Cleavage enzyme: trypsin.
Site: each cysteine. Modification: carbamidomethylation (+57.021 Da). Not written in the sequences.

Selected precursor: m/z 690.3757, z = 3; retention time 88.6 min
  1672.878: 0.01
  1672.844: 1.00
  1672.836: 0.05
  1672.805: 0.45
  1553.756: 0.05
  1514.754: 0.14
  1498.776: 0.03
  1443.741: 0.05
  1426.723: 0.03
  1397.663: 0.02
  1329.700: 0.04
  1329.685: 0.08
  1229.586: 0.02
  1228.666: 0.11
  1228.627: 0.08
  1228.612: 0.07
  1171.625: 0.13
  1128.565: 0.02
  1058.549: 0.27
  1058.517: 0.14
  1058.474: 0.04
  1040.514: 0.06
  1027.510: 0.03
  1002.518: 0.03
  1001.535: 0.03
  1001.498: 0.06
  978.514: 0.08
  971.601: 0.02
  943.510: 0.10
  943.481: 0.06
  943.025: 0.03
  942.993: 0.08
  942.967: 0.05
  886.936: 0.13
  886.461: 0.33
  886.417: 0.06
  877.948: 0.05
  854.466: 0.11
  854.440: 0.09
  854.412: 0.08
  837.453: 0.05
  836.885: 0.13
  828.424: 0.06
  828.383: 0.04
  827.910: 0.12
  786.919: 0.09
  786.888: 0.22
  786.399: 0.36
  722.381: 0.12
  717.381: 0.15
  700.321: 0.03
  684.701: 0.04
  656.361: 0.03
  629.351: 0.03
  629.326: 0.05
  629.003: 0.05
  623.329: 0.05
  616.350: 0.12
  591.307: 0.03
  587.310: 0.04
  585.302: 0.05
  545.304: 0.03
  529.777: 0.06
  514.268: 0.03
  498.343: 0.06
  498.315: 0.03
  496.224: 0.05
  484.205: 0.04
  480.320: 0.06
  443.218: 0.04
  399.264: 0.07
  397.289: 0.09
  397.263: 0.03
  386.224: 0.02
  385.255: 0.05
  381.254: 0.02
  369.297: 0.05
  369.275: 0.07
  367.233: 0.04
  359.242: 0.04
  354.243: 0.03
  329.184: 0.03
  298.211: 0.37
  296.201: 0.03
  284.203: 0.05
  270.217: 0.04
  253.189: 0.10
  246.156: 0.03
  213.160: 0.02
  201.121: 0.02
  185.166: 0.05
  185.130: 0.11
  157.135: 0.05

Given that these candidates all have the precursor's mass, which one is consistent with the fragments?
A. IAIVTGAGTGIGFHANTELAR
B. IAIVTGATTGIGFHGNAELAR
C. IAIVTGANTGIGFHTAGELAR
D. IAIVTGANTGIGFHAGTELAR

C, IAIVTGANTGIGFHTAGELAR. Count the b and y ions that match: 15 for A, 12 for B, 22 for C and 20 for D.

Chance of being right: 0.99
Matched peaks:
* 157.14 = a2
* 185.13 = b2
* 185.17 = int IV-CO
* 213.16 = int IV
* 246.16 = y2
* 270.22 = a3
* 298.21 = b3
* 329.18 = int VTGA
* 359.24 = y3
* 480.32 = b5-H2O
* 529.78 = y10²⁺
* 545.30 = y5
* 591.31 = y18³⁺
* 616.35 = y6
* 629.00 = y19³⁺
* 684.70 = p-NH3³⁺
* 717.38 = y7
* 722.38 = y14²⁺
* 786.40 = y16²⁺
* 827.91 = y17-H2O²⁺
* 828.42 = y17-NH3²⁺
* 854.44 = y8
* 877.95 = y18-NH3²⁺
* 886.46 = y18²⁺
* 942.99 = y19²⁺
* 978.51 = y20²⁺
* 1001.54 = y9
* 1040.51 = y10-H2O
* 1058.55 = y10
* 1171.63 = y11
* 1228.63 = y12
* 1329.69 = y13
* 1426.72 = y14-NH3
* 1443.74 = y14
* 1514.75 = y15
* 1553.76 = y16-H2O
* 1672.84 = y17